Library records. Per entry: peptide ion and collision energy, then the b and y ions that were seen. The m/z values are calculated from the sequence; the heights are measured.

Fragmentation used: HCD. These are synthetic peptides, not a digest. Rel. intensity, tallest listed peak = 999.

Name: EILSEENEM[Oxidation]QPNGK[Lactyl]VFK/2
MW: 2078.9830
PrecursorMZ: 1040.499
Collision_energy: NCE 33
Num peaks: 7
147.113 999 y1
243.134 670 b2
294.181 302 y2
356.218 136 b3
393.250 201 y3
861.483 842 y7
1136.577 136 y9

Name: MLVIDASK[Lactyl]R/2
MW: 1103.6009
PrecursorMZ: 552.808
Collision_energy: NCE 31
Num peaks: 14
175.119 175 y1
245.132 999 b2
344.200 288 b3
375.235 50 y2
381.211 37 y6++
457.284 9 b4
462.267 90 y3
533.304 373 y4
643.348 2 b6
648.331 771 y5
761.415 795 y6
860.484 724 y7
930.496 14 b8
973.568 110 y8

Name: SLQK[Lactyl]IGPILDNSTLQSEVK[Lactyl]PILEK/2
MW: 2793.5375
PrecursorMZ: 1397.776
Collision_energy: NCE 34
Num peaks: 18
147.113 99 y1
201.123 172 b2
276.155 116 y2
329.182 655 b3
389.239 294 y3
502.324 55 y4
529.298 792 b4
599.376 999 y5
642.382 101 b5
796.456 32 b7
799.492 326 y6
898.561 100 y7
909.540 36 b8
1027.603 68 y8
1114.635 119 y9
1242.694 54 y10
1355.778 52 y11
1657.901 34 y14

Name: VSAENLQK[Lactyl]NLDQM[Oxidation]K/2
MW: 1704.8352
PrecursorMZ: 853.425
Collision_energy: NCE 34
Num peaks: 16
147.113 542 y1
187.108 890 b2
258.145 344 b3
294.148 558 y2
387.187 263 b4
422.207 411 y3
501.230 396 b5
537.234 908 y4
614.314 246 b6
650.318 551 y5
764.361 911 y6
803.891 194 y13++
964.477 999 y7
1092.535 625 y8
1205.620 326 y9
1319.662 331 y10

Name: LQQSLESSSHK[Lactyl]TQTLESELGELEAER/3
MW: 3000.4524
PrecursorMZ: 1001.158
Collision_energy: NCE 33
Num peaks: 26
175.119 300 y1
242.150 573 b2
304.162 54 y2
370.208 177 b3
375.199 199 y3
457.241 46 b4
504.241 118 y4
617.325 233 y5
746.368 160 y6
803.389 999 y7
814.400 66 b14++
916.473 511 y8
1021.505 68 y17++
1045.516 261 y9
1132.548 680 y10
1152.053 80 y20++
1216.575 74 y21++
1261.591 577 y11
1273.117 73 y22++
1316.633 148 y23++
1374.675 215 y12
1380.662 197 y24++
1398.686 69 b12
1475.722 239 y13
1603.781 137 y14
1704.829 115 y15

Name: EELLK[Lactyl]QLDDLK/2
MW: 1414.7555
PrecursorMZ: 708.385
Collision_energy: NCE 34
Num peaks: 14
147.113 388 y1
259.092 940 b2
260.197 423 y2
372.177 376 b3
375.224 155 y3
466.258 67 y7++
485.261 35 b4
490.251 269 y4
522.800 74 y8++
603.335 440 y5
731.393 551 y6
931.509 999 y7
1044.594 503 y8
1157.678 240 y9

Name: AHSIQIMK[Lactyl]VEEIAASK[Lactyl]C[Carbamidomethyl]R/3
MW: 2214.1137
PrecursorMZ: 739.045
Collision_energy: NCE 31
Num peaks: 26
105.055 27 b2++
175.119 922 y1
209.103 300 b2
296.135 129 b3
311.652 12 y4++
325.685 29 b6++
409.219 260 b4
491.263 562 b8++
535.266 101 y3
537.278 757 b5
540.797 380 b9++
617.808 108 y10++
650.362 947 b6
669.840 50 b11++
761.900 93 b13++
781.403 882 b7
797.419 57 b14++
839.929 130 y13++
903.958 27 y14++
981.519 999 b8
1021.008 18 b17++
1080.587 599 b9
1209.630 66 b10
1338.672 226 b11
1593.830 16 b14
1680.863 15 b15

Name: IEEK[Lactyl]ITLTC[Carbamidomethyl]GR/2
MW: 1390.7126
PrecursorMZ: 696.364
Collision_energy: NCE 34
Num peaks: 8
175.119 999 y1
232.140 154 y2
243.134 842 b2
372.177 249 b3
500.782 81 b8++
572.293 343 b4
786.424 116 b6
899.508 119 b7

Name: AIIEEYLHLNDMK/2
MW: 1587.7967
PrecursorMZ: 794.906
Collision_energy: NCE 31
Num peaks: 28
147.113 241 y1
185.128 408 b2
278.153 199 y2
298.213 183 b3
427.255 464 b4
485.256 53 b8++
507.223 211 y4
517.260 18 y8++
556.298 127 b5
581.782 31 y9++
620.307 84 y5
646.303 60 y10++
656.333 66 b11++
702.845 73 y11++
719.361 37 b6
757.366 269 y6
759.387 44 y12++
832.445 60 b7
870.450 147 y7
969.504 108 b8
1033.514 150 y8
1082.588 49 b9
1162.556 999 y9
1196.631 11 b10
1291.599 209 y10
1311.658 28 b11
1404.683 108 y11
1442.698 13 b12